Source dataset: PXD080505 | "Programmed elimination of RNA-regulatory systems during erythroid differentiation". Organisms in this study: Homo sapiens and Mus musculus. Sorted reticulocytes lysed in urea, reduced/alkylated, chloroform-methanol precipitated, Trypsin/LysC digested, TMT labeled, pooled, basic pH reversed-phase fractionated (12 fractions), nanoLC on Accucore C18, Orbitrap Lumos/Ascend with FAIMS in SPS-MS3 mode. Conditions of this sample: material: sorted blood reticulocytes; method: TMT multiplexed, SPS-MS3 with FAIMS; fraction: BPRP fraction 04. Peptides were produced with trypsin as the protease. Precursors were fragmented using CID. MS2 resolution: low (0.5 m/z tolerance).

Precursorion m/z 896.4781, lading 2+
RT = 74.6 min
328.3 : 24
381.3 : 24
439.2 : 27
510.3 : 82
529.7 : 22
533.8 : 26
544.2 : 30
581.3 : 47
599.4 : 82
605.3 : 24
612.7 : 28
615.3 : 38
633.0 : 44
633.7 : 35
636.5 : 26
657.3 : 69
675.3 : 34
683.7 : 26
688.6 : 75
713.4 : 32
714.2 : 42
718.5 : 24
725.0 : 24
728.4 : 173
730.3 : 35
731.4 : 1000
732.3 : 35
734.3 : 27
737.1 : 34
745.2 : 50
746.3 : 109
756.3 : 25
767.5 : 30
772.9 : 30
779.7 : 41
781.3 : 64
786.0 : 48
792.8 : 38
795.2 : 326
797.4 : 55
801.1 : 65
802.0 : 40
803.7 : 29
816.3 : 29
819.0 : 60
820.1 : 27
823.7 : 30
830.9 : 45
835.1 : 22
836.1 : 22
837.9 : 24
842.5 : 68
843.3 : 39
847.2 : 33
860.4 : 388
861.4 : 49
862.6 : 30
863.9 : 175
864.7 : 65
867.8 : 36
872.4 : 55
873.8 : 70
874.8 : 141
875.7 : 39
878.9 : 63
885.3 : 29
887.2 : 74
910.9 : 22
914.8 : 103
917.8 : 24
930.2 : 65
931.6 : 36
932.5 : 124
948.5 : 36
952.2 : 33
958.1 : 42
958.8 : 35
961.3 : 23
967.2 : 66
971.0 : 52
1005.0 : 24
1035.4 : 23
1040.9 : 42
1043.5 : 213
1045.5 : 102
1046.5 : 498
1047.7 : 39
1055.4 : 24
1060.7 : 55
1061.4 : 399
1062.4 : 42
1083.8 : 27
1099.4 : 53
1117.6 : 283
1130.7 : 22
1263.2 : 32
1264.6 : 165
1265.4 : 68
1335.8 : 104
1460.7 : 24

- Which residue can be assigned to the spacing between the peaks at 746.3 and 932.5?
  Delta = 186.2; match: tryptophan (W) (residue mass 186.1).

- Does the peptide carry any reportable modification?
  Yes. Mods: a TMT 6/10/11-plex tag on K14.

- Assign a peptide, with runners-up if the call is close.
  ETIIAFAWEPNGSK(tmt) (prob. 0.99)

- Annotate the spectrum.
  439.2: b4-H2O, 510.3: b5-H2O, 657.3: b6-H2O, 675.3: b6, 713.4: y5-H2O, 728.4: b7-H2O, 731.4: y5, 732.3: y5 iso1, 746.3: b7, 842.5: y6-H2O, 860.4: y6, 861.4: y6 iso1, 932.5: b8, 1043.5: b9-H2O, 1046.5: y7, 1047.7: y7 iso1, 1061.4: b9, 1062.4: b9 iso1, 1117.6: y8, 1264.6: y9, 1265.4: y9 iso1, 1335.8: y10

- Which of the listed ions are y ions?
  y5, y6, y7, y8, y9 and y10.

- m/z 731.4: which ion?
  It is y5 at m/z 731.4: the last 5 residues (PNGSK), charge 1+.

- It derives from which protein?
  Eukaryotic translation initiation factor 3 subunit B (EIF3B, P55884, Homo sapiens), residues 563 to 576 (shared; other genes: 1).